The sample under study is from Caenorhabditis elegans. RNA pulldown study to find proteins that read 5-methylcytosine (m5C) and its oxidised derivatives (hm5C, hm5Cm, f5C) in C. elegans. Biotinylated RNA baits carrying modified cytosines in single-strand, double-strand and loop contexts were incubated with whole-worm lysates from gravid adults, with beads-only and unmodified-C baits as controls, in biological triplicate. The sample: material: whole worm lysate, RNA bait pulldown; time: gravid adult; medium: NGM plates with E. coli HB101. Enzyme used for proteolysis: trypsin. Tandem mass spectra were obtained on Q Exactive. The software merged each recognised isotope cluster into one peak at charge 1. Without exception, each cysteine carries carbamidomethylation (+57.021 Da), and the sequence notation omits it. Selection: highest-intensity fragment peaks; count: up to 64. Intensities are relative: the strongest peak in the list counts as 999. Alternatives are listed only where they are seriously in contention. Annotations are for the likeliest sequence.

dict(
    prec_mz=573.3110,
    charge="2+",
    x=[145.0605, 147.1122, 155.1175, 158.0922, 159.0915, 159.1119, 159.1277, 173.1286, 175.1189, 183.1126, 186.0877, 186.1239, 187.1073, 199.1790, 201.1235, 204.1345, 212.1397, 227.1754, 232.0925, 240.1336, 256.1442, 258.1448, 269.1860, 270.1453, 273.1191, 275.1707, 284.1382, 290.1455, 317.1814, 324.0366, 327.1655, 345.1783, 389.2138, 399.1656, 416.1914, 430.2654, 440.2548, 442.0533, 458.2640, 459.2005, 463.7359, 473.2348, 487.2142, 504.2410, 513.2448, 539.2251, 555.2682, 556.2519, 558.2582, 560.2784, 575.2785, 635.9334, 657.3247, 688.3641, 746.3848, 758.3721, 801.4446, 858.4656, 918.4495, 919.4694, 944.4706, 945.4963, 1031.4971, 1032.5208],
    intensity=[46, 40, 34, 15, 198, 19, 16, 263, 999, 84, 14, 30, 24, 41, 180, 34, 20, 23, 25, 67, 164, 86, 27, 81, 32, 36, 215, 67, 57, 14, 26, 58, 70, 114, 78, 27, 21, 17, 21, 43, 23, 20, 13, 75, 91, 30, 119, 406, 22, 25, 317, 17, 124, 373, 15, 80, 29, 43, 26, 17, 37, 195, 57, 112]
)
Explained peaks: 147.1122 (y1), 173.1286 (a2), 183.1126 (b2-18), 186.1239 (y2-18), 187.1073 (y2-17), 201.1235 (b2), 204.1345 (y2), 232.0925 (int. SSG), 258.1448 (y3-17), 270.1453 (b3-18), 275.1707 (y3), 317.1814 (a4), 327.1655 (b4-18), 345.1783 (b4), 389.2138 (y4), 430.2654 (a5), 440.2548 (b5-18), 458.2640 (b5), 487.2142 (y5-17), 504.2410 (y5), 558.2582 (y6-17), 575.2785 (y6), 688.3641 (y7), 801.4446 (y8), 858.4656 (y9), 945.4963 (y10), 1032.5208 (y11)
Putative peptide: LSSGLIADNAGK - 0.99
Monoisotopic mass: 1144.6088 Da; Precursor error: -1.2 ppm; Backbone bonds with an ion: 11 of 11; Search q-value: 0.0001; Protein's organism: Caenorhabditis elegans; Order not shown by the fragments: none